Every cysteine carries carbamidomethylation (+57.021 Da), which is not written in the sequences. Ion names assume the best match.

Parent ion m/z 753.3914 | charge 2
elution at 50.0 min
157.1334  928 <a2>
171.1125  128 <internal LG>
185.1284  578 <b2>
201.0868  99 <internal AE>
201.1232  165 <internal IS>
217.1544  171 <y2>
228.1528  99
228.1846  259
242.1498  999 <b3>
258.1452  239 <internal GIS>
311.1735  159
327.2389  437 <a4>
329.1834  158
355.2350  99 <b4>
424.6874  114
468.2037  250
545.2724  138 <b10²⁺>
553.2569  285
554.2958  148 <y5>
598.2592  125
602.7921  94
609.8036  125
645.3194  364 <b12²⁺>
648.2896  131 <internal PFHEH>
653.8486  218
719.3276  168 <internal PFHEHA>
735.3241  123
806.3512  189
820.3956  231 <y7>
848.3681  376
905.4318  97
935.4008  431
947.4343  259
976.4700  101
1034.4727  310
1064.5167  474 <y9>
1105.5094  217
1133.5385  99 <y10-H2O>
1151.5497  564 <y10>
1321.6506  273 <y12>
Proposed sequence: ALGISPFHEHAEVV (prob. 0.99)
Precursor error: +0.5 ppm
Bonds covered: 8 of 13
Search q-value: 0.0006
Precursor neutral mass: 1504.768 Da

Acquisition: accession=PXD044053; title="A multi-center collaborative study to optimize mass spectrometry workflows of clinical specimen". The origin of the sample is Homo sapiens. Proteins were cut into peptides with trypsin. Fragmentation used: HCD.